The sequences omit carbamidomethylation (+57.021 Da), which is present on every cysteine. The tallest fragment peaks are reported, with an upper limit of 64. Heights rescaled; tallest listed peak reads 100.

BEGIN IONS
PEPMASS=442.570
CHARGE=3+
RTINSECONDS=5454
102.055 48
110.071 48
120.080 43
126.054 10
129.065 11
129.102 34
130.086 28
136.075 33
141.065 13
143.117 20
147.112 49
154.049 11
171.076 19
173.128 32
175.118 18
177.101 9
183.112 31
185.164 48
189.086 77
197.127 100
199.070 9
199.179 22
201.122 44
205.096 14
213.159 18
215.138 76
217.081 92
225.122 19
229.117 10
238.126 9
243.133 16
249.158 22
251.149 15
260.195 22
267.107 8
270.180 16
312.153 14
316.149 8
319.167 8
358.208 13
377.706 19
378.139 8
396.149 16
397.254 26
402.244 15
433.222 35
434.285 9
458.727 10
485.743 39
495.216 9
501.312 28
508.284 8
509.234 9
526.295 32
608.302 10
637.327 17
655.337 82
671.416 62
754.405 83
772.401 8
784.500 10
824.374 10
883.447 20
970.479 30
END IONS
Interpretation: ELLSEVEEHLK [99%]
Mods: none
Matched intensity: 64%
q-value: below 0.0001
Protein: ATP-dependent RNA helicase (DDX1, A0A671WIC3)
Taxon: Sparus aurata
Order not fixed by the main ion series: E1-L2
Ions assigned: 102.055: a1, 110.071: H immonium, 129.102: y1-H2O, 130.086: y1-NH3, 147.112: y1, 173.128: internal-LS-CO, 183.112: internal-LS-H2O, 189.086: internal-SE-CO, 199.070: internal-SE-H2O, 201.122: internal-LS, 215.138: a2, 217.081: internal-SE, 225.122: b2-H2O, 229.117: internal-EV, 243.133: b2, 251.149: internal-HL, 260.195: y2, 267.107: internal-EH, 316.149: internal-SEV, 319.167: y5-H2O 2+, 377.706: y6 2+, 378.139: internal-EEH-H2O, 396.149: internal-EEH, 397.254: y3, 433.222: y7-H2O 2+, 485.743: y8 2+, 495.216: internal-VEEH, 508.284: y4-H2O, 509.234: internal-EEHL, 526.295: y4, 637.327: y5-H2O, 655.337: y5, 754.405: y6, 883.447: y7, 970.479: y8
Probable second peptide in the scan: VLGIVGLGR, charge 2, m/z 442.29; its peaks: 175.118: y1, 213.159: b2, 270.180: b3, 402.244: y4, 501.312: y5, 671.416: y7, 784.500: y8

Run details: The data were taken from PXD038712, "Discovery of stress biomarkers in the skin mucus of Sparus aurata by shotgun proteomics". Organism of origin: Sparus aurata. Recorded for this sample: material: skin mucus; treatment: hypoxia. The digesting enzyme was trypsin. Mass spectrometer: Q Exactive.